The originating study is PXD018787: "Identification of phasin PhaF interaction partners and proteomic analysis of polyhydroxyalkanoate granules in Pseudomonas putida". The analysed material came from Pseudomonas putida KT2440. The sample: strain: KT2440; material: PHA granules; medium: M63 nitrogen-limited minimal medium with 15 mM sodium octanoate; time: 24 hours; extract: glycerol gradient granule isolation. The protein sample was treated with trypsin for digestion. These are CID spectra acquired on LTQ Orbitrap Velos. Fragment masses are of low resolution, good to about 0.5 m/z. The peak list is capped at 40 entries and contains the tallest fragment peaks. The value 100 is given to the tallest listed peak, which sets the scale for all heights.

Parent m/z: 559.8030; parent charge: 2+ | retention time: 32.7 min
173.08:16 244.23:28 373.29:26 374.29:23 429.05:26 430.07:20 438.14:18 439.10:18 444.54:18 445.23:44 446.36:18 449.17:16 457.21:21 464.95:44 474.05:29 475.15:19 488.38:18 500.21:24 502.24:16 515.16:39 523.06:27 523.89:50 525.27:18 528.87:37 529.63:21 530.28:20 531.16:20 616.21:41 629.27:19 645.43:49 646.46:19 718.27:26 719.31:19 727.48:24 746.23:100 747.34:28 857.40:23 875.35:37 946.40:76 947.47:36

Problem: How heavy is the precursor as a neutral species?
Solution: 1117.591 Da; that is (m/z − 1.00728) times 2.

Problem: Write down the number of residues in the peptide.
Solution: It has 11 residues.

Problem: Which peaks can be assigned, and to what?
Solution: 445.23 is y4 | 645.43 is y6 +SL | 746.23 is y7 +T | 875.35 is y8 +E | 438.14 is y8^2 | 946.40 is y9 +A | 173.08 is b2 +TA | 244.23 is b3 +A | 373.29 is b4 +E | 857.40 is y8-H2O | 474.05 is b5 or y9^2 | 446.36 is y4 13C | 646.46 is y6 13C | 747.34 is y7 13C | 947.47 is y9 13C

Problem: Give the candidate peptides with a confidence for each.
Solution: {"TAAETSLAQVK": 0.99}

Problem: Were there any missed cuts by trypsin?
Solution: Zero missed sites.

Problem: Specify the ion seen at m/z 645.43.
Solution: The ion observed at m/z 645.43 is y6. It represents the last 6 residues (SLAQVK), charge 1+.

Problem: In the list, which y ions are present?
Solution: y4, y6, y7, y8 and y9.